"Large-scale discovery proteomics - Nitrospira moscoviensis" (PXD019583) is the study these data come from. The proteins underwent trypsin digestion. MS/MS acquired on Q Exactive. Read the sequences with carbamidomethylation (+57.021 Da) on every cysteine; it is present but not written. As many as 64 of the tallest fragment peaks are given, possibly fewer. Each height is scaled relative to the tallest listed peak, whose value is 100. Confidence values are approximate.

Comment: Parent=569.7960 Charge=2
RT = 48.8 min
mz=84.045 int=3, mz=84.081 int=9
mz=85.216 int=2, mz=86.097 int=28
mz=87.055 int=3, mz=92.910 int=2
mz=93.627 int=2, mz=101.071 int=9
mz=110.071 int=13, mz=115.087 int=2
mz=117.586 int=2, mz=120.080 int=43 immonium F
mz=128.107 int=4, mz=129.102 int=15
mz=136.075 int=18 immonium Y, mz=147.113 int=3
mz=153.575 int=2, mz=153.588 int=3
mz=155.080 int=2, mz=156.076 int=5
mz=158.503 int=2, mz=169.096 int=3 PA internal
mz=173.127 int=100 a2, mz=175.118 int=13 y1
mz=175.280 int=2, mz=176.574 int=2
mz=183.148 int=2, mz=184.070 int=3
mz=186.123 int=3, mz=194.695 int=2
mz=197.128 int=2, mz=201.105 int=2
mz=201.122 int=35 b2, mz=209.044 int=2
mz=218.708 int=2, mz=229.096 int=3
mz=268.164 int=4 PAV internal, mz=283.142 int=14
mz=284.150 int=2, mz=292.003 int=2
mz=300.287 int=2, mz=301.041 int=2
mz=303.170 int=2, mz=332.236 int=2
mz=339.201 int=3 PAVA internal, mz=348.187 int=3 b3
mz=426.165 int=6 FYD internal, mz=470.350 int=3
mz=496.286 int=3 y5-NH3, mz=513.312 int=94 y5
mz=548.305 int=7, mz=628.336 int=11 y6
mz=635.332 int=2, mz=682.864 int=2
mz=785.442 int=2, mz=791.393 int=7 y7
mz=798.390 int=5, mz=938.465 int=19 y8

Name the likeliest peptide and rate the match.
{"TVFYDPAVAR": "99%"}

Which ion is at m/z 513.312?
The ion at m/z 513.312 is y5, corresponding to the last 5 residues (PAVAR), charge 1+.

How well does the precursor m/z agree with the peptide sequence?
The computed m/z is 569.7982; the error is therefore -3.9 ppm.

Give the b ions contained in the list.
b2 and b3.